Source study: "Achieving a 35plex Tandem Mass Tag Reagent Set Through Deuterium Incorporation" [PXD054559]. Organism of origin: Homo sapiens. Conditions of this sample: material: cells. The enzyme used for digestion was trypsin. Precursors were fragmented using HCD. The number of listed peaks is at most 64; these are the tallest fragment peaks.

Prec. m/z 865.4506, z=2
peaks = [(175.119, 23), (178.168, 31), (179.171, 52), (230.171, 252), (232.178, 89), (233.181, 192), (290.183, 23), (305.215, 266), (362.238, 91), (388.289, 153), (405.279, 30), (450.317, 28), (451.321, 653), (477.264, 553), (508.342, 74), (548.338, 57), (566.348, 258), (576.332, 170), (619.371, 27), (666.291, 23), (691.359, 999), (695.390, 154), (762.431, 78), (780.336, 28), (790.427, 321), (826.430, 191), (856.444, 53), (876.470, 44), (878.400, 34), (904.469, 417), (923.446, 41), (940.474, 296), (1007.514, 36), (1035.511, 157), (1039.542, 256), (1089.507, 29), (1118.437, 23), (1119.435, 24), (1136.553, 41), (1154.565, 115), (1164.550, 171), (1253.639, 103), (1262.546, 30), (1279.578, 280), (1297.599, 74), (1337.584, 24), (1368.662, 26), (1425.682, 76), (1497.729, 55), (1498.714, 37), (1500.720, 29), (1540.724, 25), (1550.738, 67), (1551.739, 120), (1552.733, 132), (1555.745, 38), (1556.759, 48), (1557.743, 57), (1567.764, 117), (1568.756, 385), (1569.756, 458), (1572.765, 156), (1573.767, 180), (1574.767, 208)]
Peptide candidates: {"(tmtpro)-GDVDVNMEDK(tmtpro)": "99%"}
Modified residues: a TMTpro tag on the N-terminus and a TMTpro tag on K10 | Elemental formula: C60[13C]14H122N14[15N]4O26S | Monoisotopic mass: 1728.8849 Da | Mass error: +1.0 ppm | Intensity explained: 63%
Interpreted peaks:
- tag ion, 305.215
- b(1), 362.238
- y(1), 451.321
- b(2), 477.264
- a(3), 548.338
- y(2), 566.348
- b(3), 576.332
- b(4), 691.359
- y(3), 695.390
- a(5), 762.431
- b(5), 790.427
- y(4), 826.430
- precursor-H2O++, 856.444
- a(6), 876.470
- b(6), 904.469
- y(5)-NH3, 923.446
- y(5), 940.474
- a(7), 1007.514
- b(7), 1035.511
- y(6), 1039.542
- y(7)-H2O, 1136.553
- y(7), 1154.565
- b(8), 1164.550
- y(8), 1253.639
- b(9)-NH3, 1262.546
- b(9), 1279.578
- y(9), 1368.662